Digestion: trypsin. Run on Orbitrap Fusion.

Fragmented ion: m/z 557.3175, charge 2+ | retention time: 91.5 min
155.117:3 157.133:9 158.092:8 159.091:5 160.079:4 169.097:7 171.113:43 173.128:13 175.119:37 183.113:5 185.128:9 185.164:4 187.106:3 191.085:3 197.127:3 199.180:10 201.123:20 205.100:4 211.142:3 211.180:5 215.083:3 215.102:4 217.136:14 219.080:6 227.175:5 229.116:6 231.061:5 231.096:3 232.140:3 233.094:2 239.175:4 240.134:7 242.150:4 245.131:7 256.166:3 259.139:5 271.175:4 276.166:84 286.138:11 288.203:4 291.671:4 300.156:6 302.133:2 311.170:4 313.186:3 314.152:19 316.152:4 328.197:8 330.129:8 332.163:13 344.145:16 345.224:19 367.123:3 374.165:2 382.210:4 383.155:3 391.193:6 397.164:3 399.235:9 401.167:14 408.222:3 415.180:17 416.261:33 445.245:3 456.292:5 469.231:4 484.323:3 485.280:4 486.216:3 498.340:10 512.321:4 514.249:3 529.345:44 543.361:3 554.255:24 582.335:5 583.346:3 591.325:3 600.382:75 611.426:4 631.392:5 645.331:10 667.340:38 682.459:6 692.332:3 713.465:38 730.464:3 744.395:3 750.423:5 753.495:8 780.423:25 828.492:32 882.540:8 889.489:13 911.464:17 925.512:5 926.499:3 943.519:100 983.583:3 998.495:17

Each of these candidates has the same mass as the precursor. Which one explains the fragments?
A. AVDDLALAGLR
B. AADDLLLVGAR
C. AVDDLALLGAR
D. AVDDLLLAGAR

AVDDLALAGLR, listed as A.

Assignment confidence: 99%
Fragment annotation: 175.119 -> y1 | 288.203 -> y2 | 345.224 -> y3 | 416.261 -> y4 | 529.345 -> y5 | 600.382 -> y6 | 713.465 -> y7 | 828.492 -> y8 | 943.519 -> y9 | 171.113 -> b2 | 286.138 -> b3 | 401.167 -> b4 | 514.249 -> b5 | 158.092 -> y1-NH3 | 271.175 -> y2-NH3 | 328.197 -> y3-NH3 | 399.235 -> y4-NH3 | 512.321 -> y5-NH3 | 925.512 -> y9-H2O | 926.499 -> y9-NH3 | 383.155 -> b4-H2O | 157.133 -> internal LA-CO | 185.128 -> internal LA | 187.106 -> internal VD-CO | 215.102 -> internal VD | 229.116 -> internal DL | 231.061 -> internal DD | 242.150 -> internal LAG | 256.166 -> internal ALA | 300.156 -> internal DLA | 313.186 -> internal ALAG | 330.129 -> internal VDD | 344.145 -> internal DDL | 415.180 -> internal DDLA
Likely co-fragmented peptide: LSMLLYDTR, 2+, precursor 556.29. Ions: 201.123 -> b2 | 276.166 -> y2 | 332.163 -> b3 | 391.193 -> y3 | 445.245 -> b4 | 554.255 -> y4 | 667.340 -> y5 | 780.423 -> y6 | 911.464 -> y7 | 998.495 -> y8